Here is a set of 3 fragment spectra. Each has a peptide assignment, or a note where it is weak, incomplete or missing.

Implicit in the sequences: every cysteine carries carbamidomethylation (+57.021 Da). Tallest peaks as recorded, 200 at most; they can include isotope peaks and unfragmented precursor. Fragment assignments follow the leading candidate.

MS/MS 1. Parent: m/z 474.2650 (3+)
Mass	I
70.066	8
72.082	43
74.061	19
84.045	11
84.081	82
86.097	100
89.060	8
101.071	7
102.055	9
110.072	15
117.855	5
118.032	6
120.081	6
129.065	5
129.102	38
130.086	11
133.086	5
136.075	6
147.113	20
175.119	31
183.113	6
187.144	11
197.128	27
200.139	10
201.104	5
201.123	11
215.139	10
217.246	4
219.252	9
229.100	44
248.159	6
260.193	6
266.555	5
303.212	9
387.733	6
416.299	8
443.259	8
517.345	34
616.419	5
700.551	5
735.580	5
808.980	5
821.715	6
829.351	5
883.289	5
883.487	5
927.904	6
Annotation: none
First choice: no reliable match
Precursor neutral mass: 1419.773 Da

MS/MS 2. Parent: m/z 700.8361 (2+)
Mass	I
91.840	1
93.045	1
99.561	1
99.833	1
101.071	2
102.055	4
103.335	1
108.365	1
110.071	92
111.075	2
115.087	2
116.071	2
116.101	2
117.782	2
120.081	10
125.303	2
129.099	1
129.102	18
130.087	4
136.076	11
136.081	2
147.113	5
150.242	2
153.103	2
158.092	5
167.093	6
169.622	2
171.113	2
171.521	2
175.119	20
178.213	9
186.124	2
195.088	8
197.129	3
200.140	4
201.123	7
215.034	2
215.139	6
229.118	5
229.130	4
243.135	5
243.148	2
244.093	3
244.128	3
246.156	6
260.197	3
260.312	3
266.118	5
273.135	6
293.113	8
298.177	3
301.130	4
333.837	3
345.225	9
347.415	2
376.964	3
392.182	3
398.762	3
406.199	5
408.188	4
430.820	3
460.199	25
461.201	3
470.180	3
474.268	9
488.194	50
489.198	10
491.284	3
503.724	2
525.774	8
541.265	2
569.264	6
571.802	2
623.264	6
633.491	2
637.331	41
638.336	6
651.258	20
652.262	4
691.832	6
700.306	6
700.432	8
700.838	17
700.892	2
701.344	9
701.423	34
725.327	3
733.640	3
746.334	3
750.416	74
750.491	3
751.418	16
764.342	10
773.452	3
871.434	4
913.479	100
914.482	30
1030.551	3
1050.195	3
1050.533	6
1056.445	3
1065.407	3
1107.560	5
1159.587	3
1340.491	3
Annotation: none
First choice: unknown
Precursor neutral mass: 1399.658 Da

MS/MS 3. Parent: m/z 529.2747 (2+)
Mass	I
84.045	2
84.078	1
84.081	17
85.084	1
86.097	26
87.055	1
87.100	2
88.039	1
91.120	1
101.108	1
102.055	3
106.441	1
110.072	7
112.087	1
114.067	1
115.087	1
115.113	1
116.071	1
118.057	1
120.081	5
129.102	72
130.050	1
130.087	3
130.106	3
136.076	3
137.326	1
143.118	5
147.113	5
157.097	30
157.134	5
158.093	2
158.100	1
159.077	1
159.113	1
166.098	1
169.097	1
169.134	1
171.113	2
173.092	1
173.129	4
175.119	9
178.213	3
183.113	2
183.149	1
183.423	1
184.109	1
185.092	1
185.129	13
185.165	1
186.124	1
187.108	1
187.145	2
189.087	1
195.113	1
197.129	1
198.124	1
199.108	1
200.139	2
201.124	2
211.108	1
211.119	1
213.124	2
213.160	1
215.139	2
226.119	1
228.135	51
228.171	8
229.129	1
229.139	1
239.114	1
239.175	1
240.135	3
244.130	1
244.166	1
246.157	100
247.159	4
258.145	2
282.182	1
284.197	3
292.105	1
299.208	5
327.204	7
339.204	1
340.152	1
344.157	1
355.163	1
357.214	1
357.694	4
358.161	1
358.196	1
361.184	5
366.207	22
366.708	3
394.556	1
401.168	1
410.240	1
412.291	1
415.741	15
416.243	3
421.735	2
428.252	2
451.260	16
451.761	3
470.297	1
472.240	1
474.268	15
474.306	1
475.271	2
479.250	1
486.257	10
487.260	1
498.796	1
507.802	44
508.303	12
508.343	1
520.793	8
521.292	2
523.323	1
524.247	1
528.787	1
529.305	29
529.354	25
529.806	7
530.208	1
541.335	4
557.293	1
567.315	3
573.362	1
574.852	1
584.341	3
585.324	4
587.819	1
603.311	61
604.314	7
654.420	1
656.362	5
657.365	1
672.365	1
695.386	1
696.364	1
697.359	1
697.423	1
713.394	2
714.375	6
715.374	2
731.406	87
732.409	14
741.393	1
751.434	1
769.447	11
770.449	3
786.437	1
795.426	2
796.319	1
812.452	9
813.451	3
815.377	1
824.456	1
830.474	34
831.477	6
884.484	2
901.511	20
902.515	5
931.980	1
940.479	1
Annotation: none
First choice: none found
Precursor neutral mass: 1056.535 Da

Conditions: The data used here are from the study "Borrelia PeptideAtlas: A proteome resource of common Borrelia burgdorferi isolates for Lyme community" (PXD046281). Sample: Borreliella burgdorferi.